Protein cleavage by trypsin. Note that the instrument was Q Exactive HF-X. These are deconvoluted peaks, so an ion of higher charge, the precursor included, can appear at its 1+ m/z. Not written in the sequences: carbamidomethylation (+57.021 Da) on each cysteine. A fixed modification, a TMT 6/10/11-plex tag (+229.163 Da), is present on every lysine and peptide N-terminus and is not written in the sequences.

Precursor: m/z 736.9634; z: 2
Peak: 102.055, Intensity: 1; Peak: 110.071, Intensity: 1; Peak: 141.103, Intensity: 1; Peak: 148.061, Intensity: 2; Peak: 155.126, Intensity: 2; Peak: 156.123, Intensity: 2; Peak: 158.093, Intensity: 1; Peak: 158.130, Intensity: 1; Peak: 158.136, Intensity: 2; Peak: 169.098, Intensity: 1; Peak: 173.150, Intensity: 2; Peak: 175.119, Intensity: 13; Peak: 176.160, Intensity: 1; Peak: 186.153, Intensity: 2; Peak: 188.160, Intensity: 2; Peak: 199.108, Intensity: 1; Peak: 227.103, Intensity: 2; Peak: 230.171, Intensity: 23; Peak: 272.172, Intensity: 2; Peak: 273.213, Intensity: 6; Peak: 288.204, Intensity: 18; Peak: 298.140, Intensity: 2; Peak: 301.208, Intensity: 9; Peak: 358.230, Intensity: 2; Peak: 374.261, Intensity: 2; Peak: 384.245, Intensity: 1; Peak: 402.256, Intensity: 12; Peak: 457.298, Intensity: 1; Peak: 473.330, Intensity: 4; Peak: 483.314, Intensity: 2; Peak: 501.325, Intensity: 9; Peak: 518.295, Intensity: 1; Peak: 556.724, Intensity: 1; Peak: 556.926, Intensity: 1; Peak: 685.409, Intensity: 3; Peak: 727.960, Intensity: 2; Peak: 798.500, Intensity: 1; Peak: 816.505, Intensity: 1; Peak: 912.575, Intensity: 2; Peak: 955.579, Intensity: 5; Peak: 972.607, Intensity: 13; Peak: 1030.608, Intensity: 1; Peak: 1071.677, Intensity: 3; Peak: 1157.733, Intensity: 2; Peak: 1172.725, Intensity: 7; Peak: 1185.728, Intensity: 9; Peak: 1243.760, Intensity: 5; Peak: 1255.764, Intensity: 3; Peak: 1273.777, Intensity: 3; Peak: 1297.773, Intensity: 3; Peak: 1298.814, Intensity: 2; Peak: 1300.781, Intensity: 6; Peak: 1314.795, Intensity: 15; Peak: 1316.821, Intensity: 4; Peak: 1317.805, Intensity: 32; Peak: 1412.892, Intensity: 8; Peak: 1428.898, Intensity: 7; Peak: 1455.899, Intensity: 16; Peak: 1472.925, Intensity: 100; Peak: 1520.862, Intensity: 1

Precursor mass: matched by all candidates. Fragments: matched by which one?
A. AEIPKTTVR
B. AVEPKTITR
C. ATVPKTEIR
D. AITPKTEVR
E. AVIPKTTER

Answer: C

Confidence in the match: 0.99
Fragment annotation:
mz,ion
102.06,Imm-E
158.09,y1-NH3
175.12,y1
230.17,whole tag
273.21,a1
288.20,y2
301.21,b1
374.26,a2
384.25,b2-H2O
402.26,b2
473.33,a3
483.31,b3-H2O
501.33,b3
518.30,y4
685.41,int(PKTE)
727.96,p-H2O++
798.50,int(PKTEI)
955.58,y6-NH3
972.61,y6
1071.68,y7
1157.73,a7
1172.73,y8
1185.73,b7
1298.81,b8
1472.93,p